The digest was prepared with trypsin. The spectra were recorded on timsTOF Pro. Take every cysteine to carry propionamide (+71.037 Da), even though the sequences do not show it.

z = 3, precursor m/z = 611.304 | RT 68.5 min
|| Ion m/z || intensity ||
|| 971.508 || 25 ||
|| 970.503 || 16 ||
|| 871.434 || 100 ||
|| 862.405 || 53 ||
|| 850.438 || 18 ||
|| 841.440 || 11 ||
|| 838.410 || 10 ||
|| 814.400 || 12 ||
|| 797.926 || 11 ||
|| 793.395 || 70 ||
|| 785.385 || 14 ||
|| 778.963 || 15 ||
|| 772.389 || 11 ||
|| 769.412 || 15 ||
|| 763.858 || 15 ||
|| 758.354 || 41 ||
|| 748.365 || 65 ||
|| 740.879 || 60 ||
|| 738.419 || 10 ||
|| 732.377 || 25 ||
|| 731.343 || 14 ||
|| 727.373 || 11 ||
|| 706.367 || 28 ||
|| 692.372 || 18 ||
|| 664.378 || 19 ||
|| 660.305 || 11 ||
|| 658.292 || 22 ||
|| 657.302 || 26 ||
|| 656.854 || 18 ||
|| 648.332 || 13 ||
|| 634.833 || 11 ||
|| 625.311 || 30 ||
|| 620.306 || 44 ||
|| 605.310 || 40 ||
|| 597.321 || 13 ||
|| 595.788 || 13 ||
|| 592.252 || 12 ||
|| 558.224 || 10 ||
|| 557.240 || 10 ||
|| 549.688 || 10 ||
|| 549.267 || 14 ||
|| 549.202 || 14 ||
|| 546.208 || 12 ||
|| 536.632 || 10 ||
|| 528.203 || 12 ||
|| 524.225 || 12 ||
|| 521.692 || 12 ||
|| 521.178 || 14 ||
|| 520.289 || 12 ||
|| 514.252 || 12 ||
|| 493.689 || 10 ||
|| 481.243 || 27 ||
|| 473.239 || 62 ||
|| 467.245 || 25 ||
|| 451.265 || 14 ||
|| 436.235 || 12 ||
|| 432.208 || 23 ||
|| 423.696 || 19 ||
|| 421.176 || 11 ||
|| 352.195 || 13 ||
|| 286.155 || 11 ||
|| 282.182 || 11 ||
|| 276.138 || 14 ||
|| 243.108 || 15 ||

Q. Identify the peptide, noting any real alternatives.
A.
1. SKDAAFQNVLTHVCLD [firm, 99%]

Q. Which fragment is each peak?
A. [(871.434, "y7"), (793.395, "b14++"), (748.365, "b7"), (473.239, "b5"), (862.405, "b8"), (620.306, "b6"), (758.354, "y6"), (605.310, "p-H2O+++"), (706.367, "b13++"), (481.243, "b9++"), (657.302, "y5"), (970.503, "y8"), (243.108, "int(QN)"), (451.265, "int(VLTH)"), (731.343, "b7-NH3"), (648.332, "b12-NH3++"), (421.176, "y3")]

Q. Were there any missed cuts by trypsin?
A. Yes, 1: after K2.

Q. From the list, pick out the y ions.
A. y3, y5, y6, y7 and y8.